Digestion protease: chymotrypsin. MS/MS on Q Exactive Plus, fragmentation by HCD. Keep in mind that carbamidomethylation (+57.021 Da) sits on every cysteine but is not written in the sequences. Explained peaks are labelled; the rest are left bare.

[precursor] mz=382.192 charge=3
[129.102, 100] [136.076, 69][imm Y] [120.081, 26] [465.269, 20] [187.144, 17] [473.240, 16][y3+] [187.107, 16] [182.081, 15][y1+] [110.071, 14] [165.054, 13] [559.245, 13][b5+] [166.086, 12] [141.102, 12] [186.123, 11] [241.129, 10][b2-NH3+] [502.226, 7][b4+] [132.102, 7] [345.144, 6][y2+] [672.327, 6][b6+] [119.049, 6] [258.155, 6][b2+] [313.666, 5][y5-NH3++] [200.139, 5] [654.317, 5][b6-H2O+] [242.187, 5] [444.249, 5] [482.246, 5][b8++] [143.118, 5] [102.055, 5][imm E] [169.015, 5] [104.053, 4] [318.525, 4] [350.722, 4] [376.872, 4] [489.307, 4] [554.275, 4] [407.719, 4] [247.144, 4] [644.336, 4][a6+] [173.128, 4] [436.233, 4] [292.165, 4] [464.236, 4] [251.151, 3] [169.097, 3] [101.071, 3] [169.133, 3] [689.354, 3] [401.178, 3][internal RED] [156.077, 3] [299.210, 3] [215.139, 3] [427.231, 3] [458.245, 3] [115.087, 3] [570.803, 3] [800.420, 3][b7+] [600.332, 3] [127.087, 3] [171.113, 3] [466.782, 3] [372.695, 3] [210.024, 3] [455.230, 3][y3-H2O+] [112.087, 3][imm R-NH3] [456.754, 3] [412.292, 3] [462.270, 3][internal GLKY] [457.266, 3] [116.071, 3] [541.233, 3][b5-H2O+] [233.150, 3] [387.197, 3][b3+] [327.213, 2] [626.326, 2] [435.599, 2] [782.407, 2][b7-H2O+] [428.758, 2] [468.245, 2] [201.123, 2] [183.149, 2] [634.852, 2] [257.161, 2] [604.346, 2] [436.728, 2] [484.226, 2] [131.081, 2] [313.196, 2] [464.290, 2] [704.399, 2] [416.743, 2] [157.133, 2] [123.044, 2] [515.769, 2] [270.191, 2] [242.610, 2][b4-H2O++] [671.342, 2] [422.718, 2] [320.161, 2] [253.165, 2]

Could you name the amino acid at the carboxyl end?
Y, tyrosine.

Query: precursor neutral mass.
From (m/z − 1.00728) × 3 we get 1143.554 Da.

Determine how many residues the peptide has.
Residues: 9.

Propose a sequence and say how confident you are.
#1 TREDGLKYY (0.99)

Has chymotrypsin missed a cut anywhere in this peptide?
Number missed: 2, directly after L6 and Y8.

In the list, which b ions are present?
b2, b3, b4, b5, b6, b7 and b8.